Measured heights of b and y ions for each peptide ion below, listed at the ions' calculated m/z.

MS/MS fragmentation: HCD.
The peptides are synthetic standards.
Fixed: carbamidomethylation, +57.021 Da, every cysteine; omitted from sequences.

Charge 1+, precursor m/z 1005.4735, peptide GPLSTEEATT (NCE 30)
155.081 / 999 (b(2)), 221.113 / 406 (y(2)), 268.166 / 834 (b(3)), 355.198 / 582 (b(4)), 456.245 / 571 (b(5))
714.330 / 856 (b(7)), 785.368 / 944 (b(8)), 886.415 / 538 (b(9))

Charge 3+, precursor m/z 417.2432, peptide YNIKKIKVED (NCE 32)
134.045 / 999 (y(1)), 263.087 / 183 (y(2)), 278.114 / 752 (b(2)), 362.156 / 172 (y(3)), 430.266 / 462 (y(7)(2+))
444.787 / 64 (b(7)(2+)), 486.808 / 365 (y(8)(2+)), 490.251 / 709 (y(4)), 543.830 / 741 (y(9)(2+)), 558.842 / 75 (b(9)(2+))
603.335 / 548 (y(5)), 731.430 / 913 (y(6)), 859.525 / 580 (y(7))

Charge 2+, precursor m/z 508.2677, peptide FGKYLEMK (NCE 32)
147.113 / 539 (y(1)), 205.097 / 130 (b(2)), 278.153 / 999 (y(2)), 333.192 / 150 (b(3)), 369.695 / 20 (b(6)(2+))
406.223 / 300 (y(6)(2+)), 407.196 / 170 (y(3)), 434.733 / 430 (y(7)(2+)), 496.255 / 210 (b(4)), 520.280 / 330 (y(4))
609.340 / 120 (b(5)), 683.343 / 969 (y(5)), 738.382 / 360 (b(6)), 811.438 / 260 (y(6)), 868.460 / 769 (y(7))

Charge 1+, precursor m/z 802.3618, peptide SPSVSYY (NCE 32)
182.081 / 143 (y(1)), 185.092 / 999 (b(2)), 272.124 / 975 (b(3)), 345.145 / 333 (y(2)), 371.193 / 476 (b(4))
432.177 / 48 (y(3)), 458.225 / 452 (b(5)), 621.288 / 71 (b(6)), 715.330 / 71 (y(6))

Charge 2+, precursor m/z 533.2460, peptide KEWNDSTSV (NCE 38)
118.086 / 809 (y(1)), 205.118 / 999 (y(2)), 258.145 / 100 (b(2)), 279.637 / 30 (b(4)(2+)), 337.151 / 40 (b(5)(2+))
444.224 / 160 (b(3)), 558.267 / 150 (b(4)), 673.294 / 360 (b(5)), 760.326 / 80 (b(6)), 861.374 / 40 (b(7))

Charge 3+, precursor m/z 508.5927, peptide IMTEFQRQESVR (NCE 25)
245.132 / 60 (b(2)), 451.744 / 10 (y(7)(2+)), 525.278 / 60 (y(8)(2+)), 589.799 / 70 (y(9)(2+)), 618.321 / 10 (y(5))
640.323 / 999 (y(10)(2+)), 705.843 / 360 (y(11)(2+))

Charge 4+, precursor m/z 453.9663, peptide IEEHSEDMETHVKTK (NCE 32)
147.113 / 541 (y(1)), 243.134 / 229 (b(2)), 248.160 / 770 (y(2)), 255.121 / 83 (b(4)(2+)), 306.695 / 500 (y(5)(2+))
357.219 / 687 (y(6)(2+)), 376.255 / 562 (y(3)), 421.740 / 146 (y(7)(2+)), 475.324 / 812 (y(4)), 481.230 / 999 (y(12)(3+))
487.260 / 479 (y(8)(2+)), 509.235 / 62 (b(4)), 524.244 / 208 (y(13)(3+)), 544.774 / 291 (y(9)(2+)), 556.251 / 125 (b(14)(3+))
567.258 / 645 (y(14)(3+)), 609.295 / 146 (y(10)(2+)), 612.383 / 541 (y(5)), 652.811 / 916 (y(11)(2+)), 713.430 / 479 (y(6))
721.341 / 395 (y(12)(2+)), 842.473 / 250 (y(7)), 971.378 / 42 (b(8)), 973.514 / 104 (y(8)), 1088.541 / 62 (y(9))

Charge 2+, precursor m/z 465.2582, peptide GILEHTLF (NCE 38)
166.086 / 999 (y(1)), 171.113 / 460 (b(2)), 279.170 / 30 (y(2)), 284.197 / 70 (b(3)), 517.277 / 220 (y(4))
550.298 / 130 (b(5)), 646.320 / 50 (y(5)), 651.346 / 150 (b(6)), 759.404 / 90 (y(6))

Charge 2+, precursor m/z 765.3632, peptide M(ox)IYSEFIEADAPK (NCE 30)
147.113 / 70 (y(1)), 244.166 / 400 (y(2)), 261.127 / 629 (b(2)), 315.203 / 280 (y(3)), 424.190 / 470 (b(3))
430.230 / 150 (y(4)), 501.267 / 260 (y(5)), 630.309 / 320 (y(6)), 743.393 / 270 (y(7)), 787.333 / 20 (b(6))
890.462 / 390 (y(8)), 1019.504 / 270 (y(9)), 1106.536 / 799 (y(10)), 1269.600 / 999 (y(11)), 1382.684 / 70 (y(12))